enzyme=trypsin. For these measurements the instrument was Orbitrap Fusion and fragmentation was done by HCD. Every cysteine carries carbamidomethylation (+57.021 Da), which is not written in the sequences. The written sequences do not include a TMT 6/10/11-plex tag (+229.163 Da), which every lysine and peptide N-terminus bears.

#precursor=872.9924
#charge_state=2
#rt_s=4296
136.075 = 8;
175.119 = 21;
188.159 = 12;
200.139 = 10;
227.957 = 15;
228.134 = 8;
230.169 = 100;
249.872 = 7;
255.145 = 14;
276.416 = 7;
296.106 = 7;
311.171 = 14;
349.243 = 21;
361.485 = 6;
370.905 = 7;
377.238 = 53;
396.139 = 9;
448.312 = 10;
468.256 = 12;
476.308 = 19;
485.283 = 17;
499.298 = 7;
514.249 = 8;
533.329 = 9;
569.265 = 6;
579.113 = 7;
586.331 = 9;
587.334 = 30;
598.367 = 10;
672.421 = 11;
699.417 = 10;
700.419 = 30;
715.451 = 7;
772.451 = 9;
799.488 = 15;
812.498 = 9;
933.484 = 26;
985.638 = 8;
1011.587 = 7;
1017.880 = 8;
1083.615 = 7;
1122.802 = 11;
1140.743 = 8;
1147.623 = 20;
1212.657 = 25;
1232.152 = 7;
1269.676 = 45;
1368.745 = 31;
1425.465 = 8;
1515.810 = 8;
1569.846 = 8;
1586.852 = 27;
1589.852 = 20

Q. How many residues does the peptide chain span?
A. It contains 15 residues.

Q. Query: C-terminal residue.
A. It is arginine (R).

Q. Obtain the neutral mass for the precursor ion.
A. It comes to 1743.970 Da, via (m/z − 1.00728) × 2.

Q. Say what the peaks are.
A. {"y1": 175.12, "y5": 485.28, "y6": 598.37, "y7": 699.42, "y8": 812.50, "y12": 1212.66, "y13": 1269.68, "y14": 1368.75, "b1": 377.24, "b2": 476.31, "b3": 533.33, "b7": 933.48, "b9": 1147.62, "y5-NH3": 468.26, "a1": 349.24, "a2": 448.31, "PGGV internal": 311.17, "PSSEI internal": 514.25, "intact tag": 230.17}

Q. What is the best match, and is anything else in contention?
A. FVGPSSEITIPGGVR
Chance of being right: 99%

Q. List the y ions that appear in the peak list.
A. y1, y5, y6, y7, y8, y12, y13 and y14.

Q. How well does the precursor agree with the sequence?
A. m/z calculated: 872.9934. Resulting error: -1.1 ppm.

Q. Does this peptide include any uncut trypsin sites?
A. Zero missed sites.

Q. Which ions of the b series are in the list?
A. b1, b2, b3, b7 and b9.